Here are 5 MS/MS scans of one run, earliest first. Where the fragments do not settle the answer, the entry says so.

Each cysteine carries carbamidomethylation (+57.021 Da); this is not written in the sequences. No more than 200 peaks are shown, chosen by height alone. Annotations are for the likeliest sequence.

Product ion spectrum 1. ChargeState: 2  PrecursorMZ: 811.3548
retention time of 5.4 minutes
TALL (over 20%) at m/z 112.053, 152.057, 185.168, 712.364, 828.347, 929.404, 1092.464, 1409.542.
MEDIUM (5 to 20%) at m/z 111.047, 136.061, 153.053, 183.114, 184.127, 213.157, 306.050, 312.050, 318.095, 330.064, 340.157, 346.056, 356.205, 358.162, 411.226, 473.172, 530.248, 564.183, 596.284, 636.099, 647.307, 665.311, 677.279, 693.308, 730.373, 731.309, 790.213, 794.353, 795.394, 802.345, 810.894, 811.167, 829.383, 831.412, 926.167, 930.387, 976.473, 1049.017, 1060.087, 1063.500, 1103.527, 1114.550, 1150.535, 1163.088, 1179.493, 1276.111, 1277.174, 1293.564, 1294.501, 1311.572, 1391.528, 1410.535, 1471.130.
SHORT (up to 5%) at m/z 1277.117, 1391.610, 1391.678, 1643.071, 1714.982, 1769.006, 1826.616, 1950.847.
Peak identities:
731.31 → y7
828.35 → y8
929.40 → y9
1092.46 → y10
1179.49 → y11
1294.50 → y12
1409.54 → y13
213.16 → b2
530.25 → b5
693.31 → b6
794.35 → b7
1063.50 → b10
1150.54 → b11
730.37 → y8-98
831.41 → y9-98
1311.57 → y13-98
1391.53 → y13-18
185.17 → a2
665.31 → a6
802.35 → precursor-18^2
318.10 → DDS internal
1410.54 → y13+i
Interpretation: LVDDSYTPTASSS(+79.97)AK
ID confidence: uncertain, 45%
Close rivals: LVDDSYTPTASS(+79.97)SAK (outside chance, 30%); LVDDSYTPTAS(+79.97)SSAK (outside chance, 15%); LVDDSYTPT(+79.97)ASSSAK (outside chance, 5%)
Too few site-determining ions to place the modification firmly.

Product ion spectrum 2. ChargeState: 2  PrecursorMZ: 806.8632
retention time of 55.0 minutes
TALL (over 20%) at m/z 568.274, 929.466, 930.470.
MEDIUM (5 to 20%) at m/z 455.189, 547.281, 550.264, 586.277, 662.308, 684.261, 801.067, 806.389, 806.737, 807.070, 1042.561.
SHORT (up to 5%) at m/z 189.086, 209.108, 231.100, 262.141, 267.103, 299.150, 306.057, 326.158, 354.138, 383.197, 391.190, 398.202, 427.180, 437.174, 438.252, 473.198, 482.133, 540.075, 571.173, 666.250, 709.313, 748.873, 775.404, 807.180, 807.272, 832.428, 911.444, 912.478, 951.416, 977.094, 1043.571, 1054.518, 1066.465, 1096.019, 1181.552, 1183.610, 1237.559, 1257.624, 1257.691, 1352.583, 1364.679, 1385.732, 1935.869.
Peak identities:
391.19 → y3
547.28 → y5
662.31 → y6
775.40 → y7
832.43 → y8
929.47 → y9
1042.56 → y10
1257.62 → y13
189.09 → b2
571.17 → b6
684.26 → b7
951.42 → b10
1066.47 → b11
911.44 → y9-18
482.13 → b5-18
473.20 → b6-98
586.28 → b7-98
666.25 → b7-18
930.47 → y9+i
1043.57 → y10+i
Interpretation: TSS(+79.97)SGALPGIDGVESR
ID confidence: favoured, 75%
Close rivals: TSSS(+79.97)GALPGIDGVESR (outside chance, 15%); TS(+79.97)SSGALPGIDGVESR (outside chance, 5%)
Too few site-determining ions to place the modification firmly.

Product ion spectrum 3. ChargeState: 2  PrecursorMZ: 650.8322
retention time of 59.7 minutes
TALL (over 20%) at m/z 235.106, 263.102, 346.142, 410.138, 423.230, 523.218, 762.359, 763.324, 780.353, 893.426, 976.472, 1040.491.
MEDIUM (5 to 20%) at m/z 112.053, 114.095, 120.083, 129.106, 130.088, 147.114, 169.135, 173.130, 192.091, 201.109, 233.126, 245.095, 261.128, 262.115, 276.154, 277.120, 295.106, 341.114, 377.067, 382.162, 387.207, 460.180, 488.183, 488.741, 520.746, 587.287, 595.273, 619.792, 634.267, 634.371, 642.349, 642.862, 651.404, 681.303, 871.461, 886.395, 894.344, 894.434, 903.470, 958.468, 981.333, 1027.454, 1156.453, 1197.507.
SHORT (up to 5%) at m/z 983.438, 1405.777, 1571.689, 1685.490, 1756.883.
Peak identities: no ion series assigned
Interpretation: unassigned

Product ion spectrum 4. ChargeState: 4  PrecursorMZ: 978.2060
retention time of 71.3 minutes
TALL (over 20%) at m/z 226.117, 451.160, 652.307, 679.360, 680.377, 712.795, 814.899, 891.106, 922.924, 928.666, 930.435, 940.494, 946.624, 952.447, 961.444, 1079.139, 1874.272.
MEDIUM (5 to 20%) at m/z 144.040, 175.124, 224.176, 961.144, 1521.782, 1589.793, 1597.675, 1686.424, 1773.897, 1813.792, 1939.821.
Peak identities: no ion series assigned
Interpretation: unidentified

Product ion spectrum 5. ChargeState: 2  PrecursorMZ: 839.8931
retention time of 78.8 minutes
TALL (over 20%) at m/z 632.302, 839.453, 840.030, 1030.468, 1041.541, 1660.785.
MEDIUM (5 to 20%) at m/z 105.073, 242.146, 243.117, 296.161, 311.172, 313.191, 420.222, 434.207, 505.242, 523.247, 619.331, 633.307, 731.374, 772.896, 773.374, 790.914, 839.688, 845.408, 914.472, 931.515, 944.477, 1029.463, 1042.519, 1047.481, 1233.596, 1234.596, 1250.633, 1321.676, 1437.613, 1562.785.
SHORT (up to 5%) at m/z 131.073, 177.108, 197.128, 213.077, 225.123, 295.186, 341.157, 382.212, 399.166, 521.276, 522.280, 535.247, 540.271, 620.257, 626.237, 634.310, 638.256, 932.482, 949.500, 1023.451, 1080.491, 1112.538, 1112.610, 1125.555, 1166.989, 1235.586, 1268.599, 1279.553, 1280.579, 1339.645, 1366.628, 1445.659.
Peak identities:
420.22 → y3
535.25 → y4
632.30 → y5
731.37 → y6
845.41 → y7
944.48 → y8
1041.54 → y9
521.28 → y9^2
1279.55 → y11
1366.63 → y12
1437.61 → y13
242.15 → b2
313.19 → b3
638.26 → b6
1047.48 → b10
1445.66 → b13
1268.60 → y12-98
1339.65 → y13-98
225.12 → b2-17
296.16 → b3-17
382.21 → b4-18
540.27 → b6-98
949.50 → b10-98
1029.46 → b10-18
1030.47 → b10-17
790.91 → precursor-98^2
197.13 → PV internal
311.17 → PVN internal
399.17 → PDW internal
633.31 → y5+i
634.31 → y5+2i
Interpretation: QLASS(+79.97)APVNVPDWSK
ID confidence: favoured, 75%
Close rivals: QLAS(+79.97)SAPVNVPDWSK (outside chance, 20%)
Too few site-determining ions to place the modification firmly.

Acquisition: This sample is of Arabidopsis thaliana origin. Enzyme used for proteolysis: trypsin. Instrument for these spectra: TripleTOF 5600.